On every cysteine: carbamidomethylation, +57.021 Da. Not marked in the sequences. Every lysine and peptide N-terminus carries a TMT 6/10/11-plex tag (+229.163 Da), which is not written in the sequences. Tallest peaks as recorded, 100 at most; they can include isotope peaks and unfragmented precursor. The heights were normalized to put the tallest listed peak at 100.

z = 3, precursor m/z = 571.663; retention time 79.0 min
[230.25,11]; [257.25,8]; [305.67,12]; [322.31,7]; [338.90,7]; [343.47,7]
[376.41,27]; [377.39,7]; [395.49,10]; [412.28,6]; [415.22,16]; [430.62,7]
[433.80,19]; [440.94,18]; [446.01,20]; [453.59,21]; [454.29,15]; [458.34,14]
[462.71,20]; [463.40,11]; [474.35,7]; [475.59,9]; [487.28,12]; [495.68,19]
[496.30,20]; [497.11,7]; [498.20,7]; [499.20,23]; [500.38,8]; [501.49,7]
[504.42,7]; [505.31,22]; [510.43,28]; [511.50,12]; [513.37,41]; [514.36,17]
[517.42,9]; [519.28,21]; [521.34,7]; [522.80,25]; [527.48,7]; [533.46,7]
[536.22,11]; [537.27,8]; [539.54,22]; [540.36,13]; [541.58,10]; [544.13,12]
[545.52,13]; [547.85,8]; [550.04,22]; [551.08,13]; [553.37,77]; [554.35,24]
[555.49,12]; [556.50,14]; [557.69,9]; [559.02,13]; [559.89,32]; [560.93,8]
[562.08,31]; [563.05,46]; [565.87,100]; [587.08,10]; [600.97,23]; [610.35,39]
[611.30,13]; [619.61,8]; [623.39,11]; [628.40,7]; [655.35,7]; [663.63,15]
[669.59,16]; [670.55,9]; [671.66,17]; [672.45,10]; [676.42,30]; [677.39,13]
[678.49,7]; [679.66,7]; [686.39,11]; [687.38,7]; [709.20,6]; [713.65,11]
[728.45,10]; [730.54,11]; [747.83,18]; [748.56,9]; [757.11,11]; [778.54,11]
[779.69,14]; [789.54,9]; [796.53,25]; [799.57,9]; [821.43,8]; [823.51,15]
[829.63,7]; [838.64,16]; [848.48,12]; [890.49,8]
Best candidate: LDDLHTLYHK (prob. 0.99)
Mods: only the fixed ones
Chemical formula: C73[13C]8H127N17[15N]2O21
Cleavages seen: 7 of 9
From protein: Golgi-associated PDZ and coiled-coil motif-containing protein (GOPC, Q9HD26)
Location: 450-459
Labelled peaks: y2^2+ (257.25), y3^2+ (338.90), y1 (376.41), y1 iso1 (377.39), b5^2+ (412.28), y5^2+ (446.01), b2 (458.34), y2 (513.37), b7^2+ (519.28), y7-H2O^2+ (562.08), p-H2O^3+ (565.87), b8^2+ (600.97), y8^2+ (628.40), b9^2+ (669.59), y3 (676.42), y3 iso1 (677.39), b4 (686.39), y4 (789.54), b5 (823.51), y5 (890.49)

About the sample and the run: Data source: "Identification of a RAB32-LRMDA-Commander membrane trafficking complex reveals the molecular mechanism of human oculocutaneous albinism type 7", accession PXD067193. Source species: Homo sapiens. Experimental condition: material: GFP-trap pulldown from cultured cells; treatment: GFP-trap pull-down; method: TMT 10plex, high-pH fractionated, SPS-MS3, Proteome Discoverer result file. Proteins were digested with trypsin. How were the ions fragmented? By CID. Fragment tolerance: 0.5 m/z.